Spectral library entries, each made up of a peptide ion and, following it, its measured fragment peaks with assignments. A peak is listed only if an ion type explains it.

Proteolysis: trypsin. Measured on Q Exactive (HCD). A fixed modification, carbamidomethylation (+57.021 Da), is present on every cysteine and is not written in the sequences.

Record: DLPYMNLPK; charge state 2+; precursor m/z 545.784
mass 201.123 | int 100 | label a2+
mass 431.727 | int 40 | label y7++
mass 244.165 | int 36 | label y2+
mass 765.394 | int 33 | label y6+
mass 233.128 | int 31 | label int(PY-CO)
mass 602.339 | int 26 | label y5+
mass 862.450 | int 21 | label y7+
mass 506.204 | int 18 | label int(PYMN)
mass 261.123 | int 16 | label int(PY)
mass 619.289 | int 16 | label int(PYMNL)
mass 129.102 | int 13 | label y1-H2O+
mass 136.075 | int 13 | label imm(Y)
mass 409.153 | int 11 | label int(YMN)
mass 229.118 | int 11 | label b2+
mass 147.113 | int 9 | label y1+
mass 246.091 | int 7 | label int(MN)
mass 226.154 | int 6 | label y2-H2O+
mass 130.087 | int 6 | label y1-NH3+
mass 471.291 | int 6 | label y4+
mass 357.249 | int 5 | label y3+
mass 471.224 | int 4 | label b4-H2O+
mass 522.239 | int 4 | label int(YMNL)
mass 392.161 | int 4 | label int(PYM)
mass 620.283 | int 4 | label b5+
mass 295.110 | int 3 | label int(YM)
mass 454.263 | int 3 | label y4-NH3+
Reliability: 0.99

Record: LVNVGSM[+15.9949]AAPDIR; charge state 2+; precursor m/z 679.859
mass 288.202 | int 100 | label y2+
mass 869.446 | int 56 | label y9-CH4SO+
mass 327.202 | int 51 | label b3+
mass 185.165 | int 46 | label a2+
mass 933.444 | int 43 | label y9+
mass 213.159 | int 34 | label b2+
mass 500.282 | int 30 | label y4+
mass 642.356 | int 18 | label y6+
mass 1082.555 | int 18 | label y11-CH4SO+
mass 175.119 | int 14 | label y1+
mass 968.515 | int 13 | label y10-CH4SO+
mass 812.420 | int 12 | label y8-CH4SO+
mass 571.321 | int 11 | label y5+
mass 244.128 | int 10 | label int(VGS)
mass 876.424 | int 8 | label y8+
mass 483.256 | int 8 | label y4-NH3+
mass 1032.509 | int 8 | label y10+
mass 226.118 | int 7 | label int(VGS-H2O)
mass 1146.548 | int 6 | label y11+
mass 789.391 | int 5 | label y7+
mass 458.218 | int 5 | label y9-H2O++
mass 271.141 | int 4 | label int(NVG)
mass 915.442 | int 4 | label y9-H2O+
mass 313.187 | int 3 | label int(VNV)
Reliability: 0.99

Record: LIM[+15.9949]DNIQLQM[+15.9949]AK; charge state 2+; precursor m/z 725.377
mass 199.180 | int 100 | label a2+
mass 200.139 | int 59 | label y2-H2O+
mass 606.328 | int 44 | label y5+
mass 227.175 | int 40 | label b2+
mass 734.384 | int 38 | label y6+
mass 365.185 | int 33 | label y3+
mass 493.242 | int 33 | label y4+
mass 1159.574 | int 31 | label y10-CH4SO+
mass 147.112 | int 30 | label y1+
mass 717.358 | int 26 | label y6-NH3+
mass 542.329 | int 24 | label y5-CH4SO+
mass 1012.540 | int 24 | label y9-CH4SO+
mass 377.113 | int 22 | label int(M[+15.9949]DN)
mass 129.102 | int 21 | label y1-H2O+
mass 716.368 | int 21 | label b6+
mass 847.474 | int 21 | label y7+
mass 490.195 | int 21 | label int(IM[+15.9949]DN)
mass 1076.545 | int 20 | label y9+
mass 1223.585 | int 18 | label y10+
mass 374.209 | int 18 | label b3+
mass 130.087 | int 17 | label y1-NH3+
mass 670.387 | int 16 | label y6-CH4SO+
mass 301.186 | int 16 | label y3-CH4SO+
mass 475.232 | int 15 | label y4-H2O+
mass 218.150 | int 12 | label y2+
mass 783.467 | int 11 | label y7-CH4SO+
mass 476.218 | int 11 | label y4-NH3+
mass 897.510 | int 11 | label y8-CH4SO+
mass 429.247 | int 11 | label y4-CH4SO+
mass 652.371 | int 10 | label b6-CH4SO+
mass 201.123 | int 10 | label y2-NH3+
Reliability: 0.99

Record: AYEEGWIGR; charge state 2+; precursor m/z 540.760
mass 136.075 | int 100 | label imm(Y)
mass 207.112 | int 95 | label a2+
mass 846.408 | int 55 | label y7+
mass 588.324 | int 41 | label y5+
mass 717.368 | int 41 | label y6+
mass 235.107 | int 27 | label b2+
mass 175.118 | int 25 | label y1+
mass 232.140 | int 17 | label y2+
mass 345.223 | int 15 | label y3+
mass 828.401 | int 10 | label y7-H2O+
mass 265.115 | int 7 | label int(YE-CO)
mass 293.113 | int 6 | label int(YE)
mass 159.092 | int 6 | label imm(W)
mass 158.093 | int 5 | label y1-NH3+
mass 244.107 | int 5 | label int(GW)
mass 699.354 | int 5 | label y6-H2O+
Reliability: 0.99